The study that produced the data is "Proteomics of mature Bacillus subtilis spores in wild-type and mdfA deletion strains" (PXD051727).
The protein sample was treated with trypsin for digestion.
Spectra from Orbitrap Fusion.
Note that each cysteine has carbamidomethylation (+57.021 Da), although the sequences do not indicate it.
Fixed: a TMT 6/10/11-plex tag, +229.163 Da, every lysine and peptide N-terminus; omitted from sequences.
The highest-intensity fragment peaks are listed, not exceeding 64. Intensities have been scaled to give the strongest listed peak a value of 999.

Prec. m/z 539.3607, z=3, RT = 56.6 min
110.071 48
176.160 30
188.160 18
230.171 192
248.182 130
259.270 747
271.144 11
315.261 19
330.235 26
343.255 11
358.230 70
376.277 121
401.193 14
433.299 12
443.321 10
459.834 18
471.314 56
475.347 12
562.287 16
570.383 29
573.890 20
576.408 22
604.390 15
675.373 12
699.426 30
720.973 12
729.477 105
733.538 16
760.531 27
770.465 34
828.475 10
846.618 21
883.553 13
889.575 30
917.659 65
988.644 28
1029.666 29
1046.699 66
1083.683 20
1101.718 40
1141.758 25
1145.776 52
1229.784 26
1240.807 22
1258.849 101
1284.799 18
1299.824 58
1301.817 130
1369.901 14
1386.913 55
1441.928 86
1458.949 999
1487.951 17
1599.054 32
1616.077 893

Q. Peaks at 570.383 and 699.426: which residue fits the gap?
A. The gap amounts to 129.043; the matching residue is glutamate (E) at residue mass 129.043.

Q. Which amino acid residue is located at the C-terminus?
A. That is lysine (K).

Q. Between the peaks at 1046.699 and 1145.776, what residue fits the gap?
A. The distance between the peaks is 99.077, which fits the residue mass of valine (V), 99.068.

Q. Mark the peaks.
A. y1 (376.28) | y2 (733.54) | y3 (846.62) | y4 (917.66) | y5 (1046.70) | y6 (1145.78) | y7 (1258.85) | b1 (358.23) | b2 (471.31) | b3 (570.38) | b4 (699.43) | b5 (770.47) | b6 (883.55) | b7 (1240.81) | y5-NH3 (1029.67) | a1 (330.24) | a2 (443.32) | p (1616.08) | intact tag (230.17)

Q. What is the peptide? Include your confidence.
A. QLVEALKK [secure, 99%]

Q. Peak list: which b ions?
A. b1, b2, b3, b4, b5, b6 and b7.

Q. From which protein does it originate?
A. Protein GrpE (grpE, P15874), residues 122 to 129.

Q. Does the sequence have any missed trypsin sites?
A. No cut occurred after K7, so the count is 1.